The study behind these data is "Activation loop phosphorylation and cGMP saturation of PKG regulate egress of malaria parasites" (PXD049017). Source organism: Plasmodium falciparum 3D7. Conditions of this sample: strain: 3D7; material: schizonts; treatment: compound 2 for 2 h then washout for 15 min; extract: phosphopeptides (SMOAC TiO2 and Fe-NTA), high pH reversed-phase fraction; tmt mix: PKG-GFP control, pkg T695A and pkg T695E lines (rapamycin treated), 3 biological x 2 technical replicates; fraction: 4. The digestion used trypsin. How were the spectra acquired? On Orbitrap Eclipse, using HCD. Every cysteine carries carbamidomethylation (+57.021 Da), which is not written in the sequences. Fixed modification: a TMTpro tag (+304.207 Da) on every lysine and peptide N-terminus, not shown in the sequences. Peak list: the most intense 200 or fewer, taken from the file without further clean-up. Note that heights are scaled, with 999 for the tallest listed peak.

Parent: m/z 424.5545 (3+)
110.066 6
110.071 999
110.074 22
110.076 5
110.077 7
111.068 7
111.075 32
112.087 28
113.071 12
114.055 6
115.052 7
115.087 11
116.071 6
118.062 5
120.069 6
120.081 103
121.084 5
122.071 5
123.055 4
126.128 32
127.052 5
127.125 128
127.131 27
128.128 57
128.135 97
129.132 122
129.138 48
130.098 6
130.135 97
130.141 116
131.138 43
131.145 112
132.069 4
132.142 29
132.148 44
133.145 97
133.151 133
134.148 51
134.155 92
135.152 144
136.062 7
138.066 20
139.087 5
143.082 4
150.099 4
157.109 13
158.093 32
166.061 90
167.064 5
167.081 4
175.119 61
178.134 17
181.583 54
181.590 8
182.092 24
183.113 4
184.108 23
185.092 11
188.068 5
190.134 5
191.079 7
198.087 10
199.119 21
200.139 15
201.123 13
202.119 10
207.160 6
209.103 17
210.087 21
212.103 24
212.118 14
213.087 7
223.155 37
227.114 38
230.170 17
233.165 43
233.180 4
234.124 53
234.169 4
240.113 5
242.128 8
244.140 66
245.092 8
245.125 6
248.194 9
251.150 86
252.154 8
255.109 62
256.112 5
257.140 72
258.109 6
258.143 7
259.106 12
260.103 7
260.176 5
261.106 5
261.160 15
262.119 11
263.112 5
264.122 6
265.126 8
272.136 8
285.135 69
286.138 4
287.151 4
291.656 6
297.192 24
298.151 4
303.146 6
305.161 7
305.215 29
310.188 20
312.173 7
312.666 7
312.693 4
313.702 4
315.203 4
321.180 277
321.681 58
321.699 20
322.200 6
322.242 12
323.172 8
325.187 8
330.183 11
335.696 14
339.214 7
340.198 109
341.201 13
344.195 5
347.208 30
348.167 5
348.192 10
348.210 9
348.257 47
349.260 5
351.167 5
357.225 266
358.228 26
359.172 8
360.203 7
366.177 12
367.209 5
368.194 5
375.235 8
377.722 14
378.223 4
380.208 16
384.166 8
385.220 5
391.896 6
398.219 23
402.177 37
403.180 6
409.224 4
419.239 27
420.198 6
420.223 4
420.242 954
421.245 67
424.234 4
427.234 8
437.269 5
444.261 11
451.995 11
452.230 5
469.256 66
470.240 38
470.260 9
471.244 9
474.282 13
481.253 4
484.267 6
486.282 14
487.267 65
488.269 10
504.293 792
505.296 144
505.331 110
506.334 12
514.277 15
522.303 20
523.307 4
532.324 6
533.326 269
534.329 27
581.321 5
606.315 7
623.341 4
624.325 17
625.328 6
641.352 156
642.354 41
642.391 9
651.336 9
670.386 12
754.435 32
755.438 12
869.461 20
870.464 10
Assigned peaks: 175.119 = y1 | 420.242 = b1 | 533.326 = b2 | 670.386 = b3 | 335.696 = b3 2+ | 157.109 = y1-H2O | 158.093 = y1-NH3 | 244.140 = y2-H3PO4 | 357.225 = y3-H3PO4 | 504.293 = y4-H3PO4 | 641.352 = y5-H3PO4 | 321.180 = y5-H3PO4 2+ | 754.435 = y6-H3PO4 | 377.722 = y6-H3PO4 2+ | 505.331 = a2 | 642.391 = a3 | 391.896 = parent-H3PO4 3+ | 223.155 = internal IH-CO | 233.165 = internal FL-CO | 251.150 = internal IH | 257.140 = internal HF-CO | 261.160 = internal FL | 285.135 = internal HF | 398.219 = internal IHF | 110.071 = imm. H | 112.087 = imm. R-NH3 | 120.081 = imm. F | 305.215 = whole tag | 126.128 = reporter | 127.125 = reporter | 127.131 = reporter | 128.128 = reporter | 128.135 = reporter | 129.132 = reporter | 129.138 = reporter | 130.135 = reporter | 130.141 = reporter | 131.138 = reporter | 131.145 = reporter | 132.142 = reporter | 132.148 = reporter | 133.145 = reporter | 133.151 = reporter | 134.148 = reporter | 134.155 = reporter | 135.152 = reporter | 121.084 = imm. F iso1 | 234.169 = internal FL-CO iso1 | 252.154 = internal IH iso1 | 258.143 = internal HF-CO iso1 | 286.138 = internal HF iso1 | 321.681 = y5-H3PO4 2+ iso1 | 358.228 = y3-H3PO4 iso1 | 378.223 = y6-H3PO4 2+ iso1 | 421.245 = b1 iso1 | 505.296 = y4-H3PO4 iso1 | 506.334 = a2 iso1 | 534.329 = b2 iso1 | 642.354 = y5-H3PO4 iso1 | 755.438 = y6-H3PO4 iso1
Best candidate: DIHFLS(ph)R 90%; alternatively DIHFIS(ph)R 5%
Mods: phosphorylation on S6
Calculated mass: 1270.6396 Da
Precursor error: +1.6 ppm
Cleavages seen: 4 of 6
Observed mass: 1270.642 Da
Residues whose order the peaks leave open: F4-S6